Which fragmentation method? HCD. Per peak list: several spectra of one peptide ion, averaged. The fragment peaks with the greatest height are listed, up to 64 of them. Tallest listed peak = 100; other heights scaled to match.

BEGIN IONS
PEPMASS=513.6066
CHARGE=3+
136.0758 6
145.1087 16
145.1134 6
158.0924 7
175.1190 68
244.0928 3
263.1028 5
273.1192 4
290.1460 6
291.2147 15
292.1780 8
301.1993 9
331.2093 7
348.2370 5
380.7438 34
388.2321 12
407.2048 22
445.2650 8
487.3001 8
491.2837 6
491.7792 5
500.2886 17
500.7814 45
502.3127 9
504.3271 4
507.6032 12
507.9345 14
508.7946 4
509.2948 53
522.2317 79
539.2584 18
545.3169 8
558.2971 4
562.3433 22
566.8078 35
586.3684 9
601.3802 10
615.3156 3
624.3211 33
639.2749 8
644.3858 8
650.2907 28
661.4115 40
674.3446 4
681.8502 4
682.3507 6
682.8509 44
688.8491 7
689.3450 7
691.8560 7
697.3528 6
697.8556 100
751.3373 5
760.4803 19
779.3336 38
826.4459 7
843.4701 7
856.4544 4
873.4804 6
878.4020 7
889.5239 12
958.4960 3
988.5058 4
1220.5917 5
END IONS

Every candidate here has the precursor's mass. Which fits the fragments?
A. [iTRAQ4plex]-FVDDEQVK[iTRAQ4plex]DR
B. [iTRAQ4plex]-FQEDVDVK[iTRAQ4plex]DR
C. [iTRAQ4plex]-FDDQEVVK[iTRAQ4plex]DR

Option: C; peptide: [iTRAQ4plex]-FDDQEVVK[iTRAQ4plex]DR.

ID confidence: 0.99
Labelled peaks: whole tag at 145.1087; y1-NH3 at 158.0924; y1 at 175.1190; int(DQ) at 244.0928; y2-NH3 at 273.1192; y2 at 290.1460; b1 at 292.1780; y4++ at 331.2093; y5++ at 380.7438; int(K[iTRAQ4plex]D) at 388.2321; b2 at 407.2048; y6++ at 445.2650; int(VK[iTRAQ4plex]D) at 487.3001; y7-H2O++ at 500.2886; y7-NH3++ at 500.7814; precursor-H2O+++ at 507.6032; precursor-NH3+++ at 507.9345; y7++ at 509.2948; b3 at 522.2317; y3-NH3 at 545.3169; y8-NH3++ at 558.2971; y3 at 562.3433; y8++ at 566.8078; int(VVK[iTRAQ4plex]D) at 586.3684; y9-H2O++ at 615.3156; y9++ at 624.3211; y4-NH3 at 644.3858; b4 at 650.2907; y4 at 661.4115; b9++ at 682.8509; a5 at 751.3373; y5 at 760.4803; b5 at 779.3336; b6 at 878.4020; y6 at 889.5239